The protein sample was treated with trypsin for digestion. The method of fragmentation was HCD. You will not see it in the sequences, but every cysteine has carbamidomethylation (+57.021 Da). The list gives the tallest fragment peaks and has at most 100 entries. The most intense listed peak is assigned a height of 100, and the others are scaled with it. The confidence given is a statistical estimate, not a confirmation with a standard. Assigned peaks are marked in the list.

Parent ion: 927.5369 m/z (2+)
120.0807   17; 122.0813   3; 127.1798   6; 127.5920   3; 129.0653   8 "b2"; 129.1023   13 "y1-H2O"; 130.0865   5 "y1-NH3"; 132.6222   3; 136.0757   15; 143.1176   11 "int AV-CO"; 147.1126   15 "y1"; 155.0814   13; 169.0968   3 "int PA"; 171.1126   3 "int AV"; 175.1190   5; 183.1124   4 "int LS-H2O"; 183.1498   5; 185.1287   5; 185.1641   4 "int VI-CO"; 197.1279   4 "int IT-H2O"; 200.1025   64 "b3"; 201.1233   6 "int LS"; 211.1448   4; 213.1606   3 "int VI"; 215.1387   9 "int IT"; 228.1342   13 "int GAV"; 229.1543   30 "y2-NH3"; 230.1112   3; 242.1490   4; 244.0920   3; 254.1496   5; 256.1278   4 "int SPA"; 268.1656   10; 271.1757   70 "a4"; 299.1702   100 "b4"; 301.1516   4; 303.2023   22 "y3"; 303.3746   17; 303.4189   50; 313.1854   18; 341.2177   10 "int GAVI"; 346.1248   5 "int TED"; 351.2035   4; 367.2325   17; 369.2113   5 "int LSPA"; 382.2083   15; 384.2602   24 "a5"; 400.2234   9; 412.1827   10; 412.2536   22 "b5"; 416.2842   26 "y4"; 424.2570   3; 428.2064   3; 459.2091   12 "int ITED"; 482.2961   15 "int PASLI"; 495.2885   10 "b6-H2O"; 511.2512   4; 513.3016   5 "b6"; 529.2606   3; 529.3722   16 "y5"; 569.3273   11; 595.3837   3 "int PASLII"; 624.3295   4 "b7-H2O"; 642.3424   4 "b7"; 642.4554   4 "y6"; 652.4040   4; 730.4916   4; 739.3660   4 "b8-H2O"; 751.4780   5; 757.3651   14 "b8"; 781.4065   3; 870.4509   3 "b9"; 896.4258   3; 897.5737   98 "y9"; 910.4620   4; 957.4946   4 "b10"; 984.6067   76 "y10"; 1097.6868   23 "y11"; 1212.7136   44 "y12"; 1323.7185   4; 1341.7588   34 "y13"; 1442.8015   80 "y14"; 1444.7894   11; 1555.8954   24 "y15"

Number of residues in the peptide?
19 residues.

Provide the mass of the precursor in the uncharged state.
The neutral mass is 1853.059 Da, from (m/z − 1.00728) × 2.

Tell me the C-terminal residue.
Lysine, i.e. K.

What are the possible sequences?
AGAVITEDLSPASLIIGVK
How sure: confident
Not ruled out: none

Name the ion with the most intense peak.
Peak m/z 299.1702 -> b4: the first 4 residues (AGAV), charge 1+.